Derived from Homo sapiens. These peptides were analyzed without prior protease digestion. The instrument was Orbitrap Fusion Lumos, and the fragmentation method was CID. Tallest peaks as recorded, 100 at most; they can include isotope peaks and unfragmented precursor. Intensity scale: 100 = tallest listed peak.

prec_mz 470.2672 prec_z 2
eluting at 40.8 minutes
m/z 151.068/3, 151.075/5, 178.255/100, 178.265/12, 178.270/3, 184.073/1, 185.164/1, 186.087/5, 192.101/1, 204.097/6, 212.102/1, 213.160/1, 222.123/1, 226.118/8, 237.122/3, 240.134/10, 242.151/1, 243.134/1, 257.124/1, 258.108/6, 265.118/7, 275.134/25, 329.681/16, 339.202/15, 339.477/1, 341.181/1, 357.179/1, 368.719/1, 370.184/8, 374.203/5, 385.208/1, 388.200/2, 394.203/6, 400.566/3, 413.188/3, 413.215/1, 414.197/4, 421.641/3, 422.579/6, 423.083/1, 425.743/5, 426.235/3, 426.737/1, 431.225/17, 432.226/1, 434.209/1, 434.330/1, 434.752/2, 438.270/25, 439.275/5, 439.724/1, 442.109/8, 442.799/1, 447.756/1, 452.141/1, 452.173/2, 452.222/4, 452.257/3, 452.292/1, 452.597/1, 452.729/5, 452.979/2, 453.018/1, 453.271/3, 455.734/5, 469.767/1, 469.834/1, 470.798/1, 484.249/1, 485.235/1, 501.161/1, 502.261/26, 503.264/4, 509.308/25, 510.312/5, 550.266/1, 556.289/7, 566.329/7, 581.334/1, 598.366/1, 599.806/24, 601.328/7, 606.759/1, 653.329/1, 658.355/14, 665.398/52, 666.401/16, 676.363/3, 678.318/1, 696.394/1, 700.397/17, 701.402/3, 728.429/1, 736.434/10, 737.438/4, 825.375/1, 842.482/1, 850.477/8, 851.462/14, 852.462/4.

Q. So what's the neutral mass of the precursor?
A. Mass (neutral) 938.520 Da, computed as (m/z − 1.00728) × 2.

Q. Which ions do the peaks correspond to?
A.
* 204.10 = y2
* 275.13 = y3
* 374.20 = y4
* 431.23 = y5
* 502.26 = y6
* 601.33 = y7
* 700.40 = y8
* 240.13 = b2
* 339.20 = b3
* 438.27 = b4
* 509.31 = b5
* 566.33 = b6
* 665.40 = b7
* 736.43 = b8
* 368.72 = b8²⁺
* 850.48 = b9
* 425.74 = b9²⁺
* 186.09 = y2-H2O
* 257.12 = y3-H2O
* 258.11 = y3-NH3
* 357.18 = y4-NH3
* 414.20 = y5-NH3
* 485.24 = y6-NH3
* 222.12 = b2-H2O
* 432.23 = y5+i
* 439.28 = b4+i
* 503.26 = y6+i
* 510.31 = b5+i
* 666.40 = b7+i
* 701.40 = y8+i
* 737.44 = b8+i

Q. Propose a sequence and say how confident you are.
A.
1. [Gln->pyro-Glu]-QKVVAGVANA: high, 99%

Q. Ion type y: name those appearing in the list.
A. y2, y3, y4, y5, y6, y7 and y8.

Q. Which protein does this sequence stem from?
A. Hemoglobin subunit delta (HBD, P02042), residues 132 to 141; number of other genes with the same peptide: 2.

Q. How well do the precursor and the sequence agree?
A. The deviation from the calculated m/z of 470.2665 is +1.4 ppm.